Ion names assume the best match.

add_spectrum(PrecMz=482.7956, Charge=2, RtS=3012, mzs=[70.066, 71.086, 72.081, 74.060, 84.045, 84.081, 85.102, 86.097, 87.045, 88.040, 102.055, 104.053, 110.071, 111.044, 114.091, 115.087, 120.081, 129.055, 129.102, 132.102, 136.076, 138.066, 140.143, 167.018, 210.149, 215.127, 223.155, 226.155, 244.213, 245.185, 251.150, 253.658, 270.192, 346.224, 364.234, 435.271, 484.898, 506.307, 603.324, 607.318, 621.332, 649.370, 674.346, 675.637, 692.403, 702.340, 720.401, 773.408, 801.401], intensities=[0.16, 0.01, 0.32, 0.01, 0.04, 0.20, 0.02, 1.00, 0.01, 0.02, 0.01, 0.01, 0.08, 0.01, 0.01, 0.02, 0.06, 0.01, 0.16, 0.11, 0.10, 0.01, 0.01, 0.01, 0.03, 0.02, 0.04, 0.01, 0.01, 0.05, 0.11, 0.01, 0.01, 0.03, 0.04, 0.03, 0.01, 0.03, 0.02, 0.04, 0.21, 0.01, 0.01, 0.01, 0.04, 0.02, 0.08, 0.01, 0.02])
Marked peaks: 86.097 Imm-L/I | 72.081 Imm-V | 621.332 b_6 | 132.102 y_1 | 251.150 b_2 | 720.401 b_7 | 110.071 Imm-H | 245.185 y_2 | 223.155 a_2 | 364.234 b_3 | 692.403 a_7 | 435.271 b_4 | 506.307 b_5 | 346.224 b_3-H2O | 603.324 b_6-H2O | 88.040 Imm-D | 114.091 y_1-H2O | 253.658 b_5^2+
Top hit: HLLAADVLL 0.99
Modified residues: none; Formula: C45H77N11O12; Monoisotopic mass: 963.5753 Da; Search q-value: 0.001; Precursor neutral mass: 963.577 Da; Residues whose order the peaks leave open: H1-L2

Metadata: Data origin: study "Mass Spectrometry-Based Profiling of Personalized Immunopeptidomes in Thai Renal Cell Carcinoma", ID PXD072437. The specimen is from Homo sapiens. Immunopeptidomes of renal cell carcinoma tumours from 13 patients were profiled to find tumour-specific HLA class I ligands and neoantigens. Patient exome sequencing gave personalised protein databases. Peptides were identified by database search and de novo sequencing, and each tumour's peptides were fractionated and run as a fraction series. Conditions of this sample: material: kidney tumour tissue; clinical group: renal cell carcinoma; extract: HLA class I immunopeptides (W6/32 immunoprecipitation); fraction: 7. No protease was added before measurement. The spectra were recorded on Q Exactive HF.